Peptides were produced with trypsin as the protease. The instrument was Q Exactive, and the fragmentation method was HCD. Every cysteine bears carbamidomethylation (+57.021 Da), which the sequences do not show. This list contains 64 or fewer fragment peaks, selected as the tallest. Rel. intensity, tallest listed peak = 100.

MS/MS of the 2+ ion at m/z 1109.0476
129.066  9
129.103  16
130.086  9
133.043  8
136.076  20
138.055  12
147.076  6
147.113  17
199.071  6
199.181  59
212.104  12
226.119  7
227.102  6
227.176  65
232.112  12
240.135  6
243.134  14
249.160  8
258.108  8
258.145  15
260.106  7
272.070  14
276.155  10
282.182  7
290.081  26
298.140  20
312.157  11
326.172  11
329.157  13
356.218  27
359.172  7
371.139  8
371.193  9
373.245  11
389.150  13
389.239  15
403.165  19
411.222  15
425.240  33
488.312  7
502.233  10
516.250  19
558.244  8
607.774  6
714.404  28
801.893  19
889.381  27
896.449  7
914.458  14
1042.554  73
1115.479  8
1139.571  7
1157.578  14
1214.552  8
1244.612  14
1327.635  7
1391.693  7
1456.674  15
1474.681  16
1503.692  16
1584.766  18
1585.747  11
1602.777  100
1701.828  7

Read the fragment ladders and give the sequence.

For precursor m/z 1109.0476 and charge 2+: neutral mass 2216.081 Da.

Reading the y ions from the C-terminus, with water plus a proton (19.018) as the start:
y1 147.113: +128.095 = K
y2 276.155: +129.042 = E
y3 389.239: +113.084 = L/I
y4 488.312: +99.073 = V
y6 714.404: +226.092 = a gap that may be E + P (this step gives no order)
y(n) 1042.554: +328.150 = unidentified residues
y(n) 1157.578: +115.024 = perhaps D
y(n) 1244.612: +87.034 = S
y(n) 1391.693: +147.081 = F
y(n) 1602.777: +211.084 = a gap that may be N + P (this step gives no order)
What is left from the last y ion to MH+: 614.31 = unidentified residues

Here is the b series, read from the N-terminus and starting from a proton (1.007):
b2 227.176: +226.169 = perhaps L/I + L/I
b3 356.218: +129.042 = E
b4 516.250: +160.032 = C(+57.02)
b(n) 1503.692: +987.442 = unidentified residues

The complement of y 1602.777 lies 99.07 from b 516.250: V

Result: [gap 226.169]ECV[gap 211.084]FS[gap 115.024][gap 328.150][gap 226.092]VLEK, incomplete where a mass is shown. Leu and Ile weigh the same, so both are written L.

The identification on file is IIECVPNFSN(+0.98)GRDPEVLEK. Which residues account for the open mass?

II weighs 226.168, for the gap of 226.169.
PN weighs 211.096, for the gap of 211.084.
N(+0.98) weighs 115.027, for the gap of 115.024.
GRD weighs 328.150, for the gap of 328.150.
PE weighs 226.095, for the gap of 226.092.
Peptide mass: 2216.078 Da (calculated).

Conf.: 0.99
Fragment annotation: y1-18 = 129.103, y1-17 = 130.086, immonium C(cam) = 133.043, y1 = 147.113, a2 = 199.181, int PN = 212.104, int PE = 227.102, b2 = 227.176, int CV-28 = 232.112, int IE = 243.134, y2-18 = 258.145, int CV = 260.106, int EC-18 = 272.070, y2 = 276.155, int EC = 290.081, int PEV = 326.172, int N(+0.98)GR = 329.157, b3 = 356.218, int PNF = 359.172, int ECV-18 = 371.139, int ECV = 389.150, y3 = 389.239, int IEC = 403.165, y4 = 488.312, int IECV = 502.233, b4 = 516.250, y6 = 714.404, y14^2 = 801.893, y9 = 1042.554, y10-18 = 1139.571, y10 = 1157.578, b11-18 = 1214.552, y11 = 1244.612, y12 = 1391.693, b13 = 1503.692, y14-18 = 1584.766, y14-17 = 1585.747, y14 = 1602.777